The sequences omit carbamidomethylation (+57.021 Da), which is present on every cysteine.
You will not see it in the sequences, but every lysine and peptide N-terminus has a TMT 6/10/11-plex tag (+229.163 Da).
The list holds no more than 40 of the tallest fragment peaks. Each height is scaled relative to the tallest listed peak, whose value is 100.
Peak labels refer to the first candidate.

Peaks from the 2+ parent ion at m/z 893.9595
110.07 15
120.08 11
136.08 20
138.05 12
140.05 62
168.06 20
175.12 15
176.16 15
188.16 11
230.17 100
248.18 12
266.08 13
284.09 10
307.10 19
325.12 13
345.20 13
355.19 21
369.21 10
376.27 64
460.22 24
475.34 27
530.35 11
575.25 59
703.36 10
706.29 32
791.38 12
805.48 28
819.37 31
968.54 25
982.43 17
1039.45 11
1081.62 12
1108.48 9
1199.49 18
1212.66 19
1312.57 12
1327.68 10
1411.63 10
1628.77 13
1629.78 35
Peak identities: 136.08 imm Y, 230.17 intact tag, 345.20 b1, 376.27 y1, 460.22 b2, 475.34 y2, 575.25 b3, 706.29 b4, 791.38 a5, 805.48 y5, 819.37 b5, 968.54 y6, 982.43 b6, 1039.45 b7, 1081.62 y7, 1199.49 b8, 1212.66 y8, 1312.57 b9, 1327.68 y9, 1411.63 b10
Ranked matches:
1. DDDMLYGCIVK: 99%
PTMs: only the fixed ones; Calculated monoisotopic mass: 1785.9047 Da; Explained intensity: 62%; Organism: Nematostella vectensis; Measured neutral mass: 1785.904 Da; Stretches of unproven order: none

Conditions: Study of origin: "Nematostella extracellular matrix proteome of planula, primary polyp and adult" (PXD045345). The specimen is from Nematostella vectensis. Conditions of this sample: material: decellularized mesoglea (extracellular matrix). Protease for the digest: trypsin. These spectra were measured on Q Exactive.